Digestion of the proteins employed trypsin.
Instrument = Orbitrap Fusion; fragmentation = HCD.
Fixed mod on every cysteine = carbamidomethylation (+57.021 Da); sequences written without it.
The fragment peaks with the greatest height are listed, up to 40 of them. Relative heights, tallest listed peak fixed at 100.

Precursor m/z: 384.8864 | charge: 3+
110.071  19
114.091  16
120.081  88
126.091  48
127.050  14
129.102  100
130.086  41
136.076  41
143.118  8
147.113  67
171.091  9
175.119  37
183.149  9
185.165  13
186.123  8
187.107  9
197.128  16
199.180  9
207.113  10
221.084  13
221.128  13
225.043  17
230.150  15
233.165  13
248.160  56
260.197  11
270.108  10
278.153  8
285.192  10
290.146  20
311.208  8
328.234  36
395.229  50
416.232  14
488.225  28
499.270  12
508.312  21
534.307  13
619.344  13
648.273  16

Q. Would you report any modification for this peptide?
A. Nope.

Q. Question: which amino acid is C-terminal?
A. Lysine (K).

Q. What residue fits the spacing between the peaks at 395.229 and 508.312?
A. The residue mass of leucine or isoleucine (L/I) is 113.084, which matches the gap of 113.083.

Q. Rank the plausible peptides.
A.
- KVGMTQIFTK | confident

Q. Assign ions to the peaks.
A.
y1: 147.113
y2: 248.160
y3: 395.229
y4: 508.312
b3: 285.192
b4: 416.232
y1-H2O: 129.102
y1-NH3: 130.086
y2-H2O: 230.150
y5-NH3: 619.344
b5-H2O: 499.270
immonium F: 120.081

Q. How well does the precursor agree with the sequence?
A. Error in ppm: +0.1 (calculated m/z 384.8864).

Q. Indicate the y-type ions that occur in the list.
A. y1, y2, y3 and y4.